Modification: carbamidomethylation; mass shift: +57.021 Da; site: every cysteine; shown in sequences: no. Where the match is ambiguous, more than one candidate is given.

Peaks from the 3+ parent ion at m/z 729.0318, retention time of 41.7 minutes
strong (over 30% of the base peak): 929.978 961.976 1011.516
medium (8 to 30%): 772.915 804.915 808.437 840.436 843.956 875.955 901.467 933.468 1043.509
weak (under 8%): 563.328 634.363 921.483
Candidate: VYGDAAGSM[Oxidation]LGRDLEALFQR
Confidence: 90%
Modifications: oxidation on M9
Chemical formula: C94H149N27O31S
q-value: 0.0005
Order taken from the database: G7-E15, L17-R20
Labelled peaks: [(563.33, "y4"), (634.36, "y5"), (772.92, "y14-CH4SO²⁺"), (804.92, "y14²⁺"), (808.44, "y15-CH4SO²⁺"), (840.44, "y15²⁺"), (843.96, "y16-CH4SO²⁺"), (875.96, "y16²⁺"), (901.47, "y17-CH4SO²⁺"), (929.98, "y18-CH4SO²⁺"), (933.47, "y17²⁺"), (961.98, "y18²⁺"), (1011.52, "y19-CH4SO²⁺"), (1043.51, "y19²⁺")]

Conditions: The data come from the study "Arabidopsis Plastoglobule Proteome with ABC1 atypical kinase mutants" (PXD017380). The analysed material came from Arabidopsis thaliana. Recorded for this sample: strain: Col-0; time: 2.5 weeks growth; medium: soil, 16 hour photoperiod. Peptides were generated by digestion with trypsin. The mass spectrometer was Q Exactive.